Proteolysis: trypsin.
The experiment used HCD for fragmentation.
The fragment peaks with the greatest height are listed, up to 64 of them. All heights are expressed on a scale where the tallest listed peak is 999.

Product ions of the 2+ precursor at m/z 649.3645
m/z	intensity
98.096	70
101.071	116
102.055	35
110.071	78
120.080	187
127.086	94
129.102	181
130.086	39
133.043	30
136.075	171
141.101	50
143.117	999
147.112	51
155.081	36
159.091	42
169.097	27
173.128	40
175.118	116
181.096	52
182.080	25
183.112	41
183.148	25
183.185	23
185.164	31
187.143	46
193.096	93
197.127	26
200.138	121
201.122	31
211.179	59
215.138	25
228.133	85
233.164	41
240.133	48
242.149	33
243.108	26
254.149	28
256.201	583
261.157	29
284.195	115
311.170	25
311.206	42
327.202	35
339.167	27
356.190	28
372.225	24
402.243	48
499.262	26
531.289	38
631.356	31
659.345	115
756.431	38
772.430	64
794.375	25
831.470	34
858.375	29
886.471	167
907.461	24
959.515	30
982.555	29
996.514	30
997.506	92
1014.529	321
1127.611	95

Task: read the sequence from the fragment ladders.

Precursor m/z 649.3645, charge 2+, neutral mass 1296.714 Da.

For the y series, read from the C-terminus and start from water plus a proton (19.018):
y1 175.118: +156.100 = R
y3 402.243: +227.125 = a gap that may be A + R, or L/I + N, or Q + V (this step gives no order)
y4 531.289: +129.046 = E
y5 659.345: +128.056 = Q
y6 772.430: +113.085 = L/I
y7 886.471: +114.041 = N
y8 1014.529: +128.058 = Q
y9 1127.611: +113.082 = L/I
Between the last y ion and the whole peptide (MH+): 170.11 = L/I with the terminal +57.02

So far the sequence reads (cam)-LLQNLQE<227.125>R, with masses in place of the unread parts. L stands for leucine or isoleucine, which have the same mass.

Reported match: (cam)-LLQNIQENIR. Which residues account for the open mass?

Gap 227.125 -> NI (227.127)
The peptide's calculated mass is 1296.715 Da.

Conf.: good
Peak labels: 143.117 [a1] | 256.201 [a2] | 1014.529 [y8] | 886.471 [y7] | 200.138 [int(NI-CO)] | 175.118 [y1] | 101.071 [immonium Q] | 284.195 [b2] | 659.345 [y5] | 1127.611 [y9] | 997.506 [y8-NH3] | 228.133 [int(NI)] | 772.430 [y6] | 402.243 [y3] | 531.289 [y4] | 102.055 [immonium E] | 242.149 [int(LQ)] | 996.514 [y8-H2O] | 356.190 [int(LQN)] | 243.108 [int(QN)]